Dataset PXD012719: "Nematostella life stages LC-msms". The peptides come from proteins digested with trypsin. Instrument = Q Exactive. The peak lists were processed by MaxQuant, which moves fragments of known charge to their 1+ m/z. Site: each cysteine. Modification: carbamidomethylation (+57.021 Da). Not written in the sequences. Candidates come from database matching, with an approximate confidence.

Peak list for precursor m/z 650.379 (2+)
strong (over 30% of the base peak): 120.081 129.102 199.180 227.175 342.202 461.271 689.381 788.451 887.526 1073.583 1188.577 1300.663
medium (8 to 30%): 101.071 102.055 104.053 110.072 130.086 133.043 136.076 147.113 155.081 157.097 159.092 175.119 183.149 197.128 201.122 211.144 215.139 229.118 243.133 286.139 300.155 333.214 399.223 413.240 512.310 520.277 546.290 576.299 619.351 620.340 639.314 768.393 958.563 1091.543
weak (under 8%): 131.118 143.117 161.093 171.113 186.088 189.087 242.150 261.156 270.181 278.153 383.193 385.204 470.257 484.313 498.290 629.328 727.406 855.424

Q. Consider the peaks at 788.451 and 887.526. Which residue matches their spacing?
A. For a gap of 99.075, the match is valine (V), with residue mass 99.068.

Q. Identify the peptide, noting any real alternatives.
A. LLDAVVLDGASVK
Estimated probability: 99%

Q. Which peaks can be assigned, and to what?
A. 129.102 y1-18, 130.086 y1-17, 143.117 int AV-28, 147.113 y1, 171.113 int AV, 199.180 a2, 201.122 int LD-28, 227.175 b2, 229.118 int LD, 270.181 int AVV, 286.139 int DAV, 300.155 int LDA, 333.214 y3, 342.202 b3, 399.223 int LDAV, 413.240 b4, 461.271 y5, 484.313 a5, 512.310 b5, 576.299 y6, 689.381 y7, 788.451 y8, 887.526 y9, 958.563 y10, 1073.583 y11

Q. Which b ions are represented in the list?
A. b2, b3, b4 and b5.

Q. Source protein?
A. Uncharacterized protein (NEMVEDRAFT_v1g241950, A7S0B2), residues 73 to 85.

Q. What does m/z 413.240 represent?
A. The identity of the m/z 413.240 peak is b4: the first 4 residues (LLDA), charge 1+.